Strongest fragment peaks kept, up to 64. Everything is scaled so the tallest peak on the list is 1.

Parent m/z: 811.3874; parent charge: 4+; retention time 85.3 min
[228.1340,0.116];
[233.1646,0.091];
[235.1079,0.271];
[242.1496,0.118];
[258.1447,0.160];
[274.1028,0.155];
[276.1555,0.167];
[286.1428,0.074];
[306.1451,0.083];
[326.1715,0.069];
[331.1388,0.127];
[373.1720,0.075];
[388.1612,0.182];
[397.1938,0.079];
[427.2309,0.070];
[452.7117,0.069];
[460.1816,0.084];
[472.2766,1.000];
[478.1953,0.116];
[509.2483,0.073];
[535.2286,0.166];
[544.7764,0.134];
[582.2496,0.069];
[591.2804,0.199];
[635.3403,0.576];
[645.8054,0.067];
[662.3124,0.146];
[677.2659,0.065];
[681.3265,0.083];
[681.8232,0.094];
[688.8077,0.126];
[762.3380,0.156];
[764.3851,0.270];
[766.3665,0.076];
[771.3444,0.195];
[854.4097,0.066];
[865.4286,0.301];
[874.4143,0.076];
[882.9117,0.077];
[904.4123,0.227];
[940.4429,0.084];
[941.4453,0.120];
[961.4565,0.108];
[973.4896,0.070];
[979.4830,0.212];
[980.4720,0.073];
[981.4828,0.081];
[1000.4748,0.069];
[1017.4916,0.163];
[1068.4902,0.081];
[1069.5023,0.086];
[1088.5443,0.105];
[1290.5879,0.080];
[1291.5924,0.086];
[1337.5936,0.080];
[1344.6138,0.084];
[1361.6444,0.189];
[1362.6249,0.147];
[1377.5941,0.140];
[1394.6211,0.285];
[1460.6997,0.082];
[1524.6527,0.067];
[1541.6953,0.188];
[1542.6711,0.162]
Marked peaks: 472.2766 is y4; 635.3403 is y5; 865.4286 is y7; 1394.6211 is y13; 235.1079 is b2; 764.3851 is y6; 904.4123 is b9; 979.4830 is y8; 591.2804 is b6; 771.3444 is y14^2+; 1361.6444 is b14; 1541.6953 is y14; 276.1555 is y2; 1017.4916 is b10; 258.1447 is y2-H2O; 762.3380 is y14-H2O^2+; 274.1028 is internal ASD; 662.3124 is b7; 1377.5941 is y13-NH3; 688.8077 is y13-H2O^2+; 941.4453 is y17^2+; 242.1496 is internal QL; 478.1953 is b5; 228.1340 is internal VQ; 961.4565 is y8-H2O; 1088.5443 is b11; 1291.5924 is b13 iso1; 1069.5023 is y20-NH3^2+; 1344.6138 is b14-NH3; 460.1816 is b5-H2O; 306.1451 is b3; 1460.6997 is b15; 1290.5879 is b13; 1337.5936 is y12; 882.9117 is y16-H2O^2+; 373.1720 is internal SDAV; 427.2309 is internal IANQ; 326.1715 is internal PVE; 1000.4748 is b10-NH3; 1524.6527 is y14-NH3
Interpretation: AYAGDIANQLASDAVQIFGGN[Ammonia-loss]GFNTEYPVEK, moderate
Measured neutral mass: 3241.520 Da

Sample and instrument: Species: Bos taurus. Sample details: strain: German Holstein; material: kidney cortex and medulla; medium: total mixed ration, 15% crude protein. Proteins were subjected to digestion with trypsin. Measurements were performed with Q Exactive HF as the instrument.